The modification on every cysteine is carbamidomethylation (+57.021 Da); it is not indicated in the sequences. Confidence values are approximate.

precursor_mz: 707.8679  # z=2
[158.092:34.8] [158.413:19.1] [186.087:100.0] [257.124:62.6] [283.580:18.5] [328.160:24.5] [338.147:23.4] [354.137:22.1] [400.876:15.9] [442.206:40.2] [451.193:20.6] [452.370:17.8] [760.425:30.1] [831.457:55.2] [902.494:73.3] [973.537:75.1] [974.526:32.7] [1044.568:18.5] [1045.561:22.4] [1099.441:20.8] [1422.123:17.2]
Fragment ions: 760.425 [y8] | 831.457 [y9 +A] | 902.494 [y10 +A] | 973.537 [y11 +A] | 1044.568 [y12 +A] | 186.087 [b2 +NA] | 257.124 [b3 +A] | 442.206 [b5 +NA] | 354.137 [b4-NH3] | 158.092 [a2] | 328.160 [AANA internal]
Proposed peptide: NAANAAAAGDGSVVVK - fairly confident
Mods: none
Formula: C58H99N19O22
Calculated mass: 1413.7212 Da
Mass error: +0.0 ppm
Bonds covered: 7 of 15
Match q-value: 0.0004
Neutral mass: 1413.721 Da
Order not fixed by the main ion series: N1-A2, G9-K16

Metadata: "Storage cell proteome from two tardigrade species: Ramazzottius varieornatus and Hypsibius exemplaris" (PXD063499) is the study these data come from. The study covers Ramazzottius varieornatus and Hypsibius exemplaris. Recorded for this sample: material: storage cells; treatment: starved 48 h. Proteins were cut into peptides with trypsin. Run on Orbitrap Exploris 480, fragmented with HCD.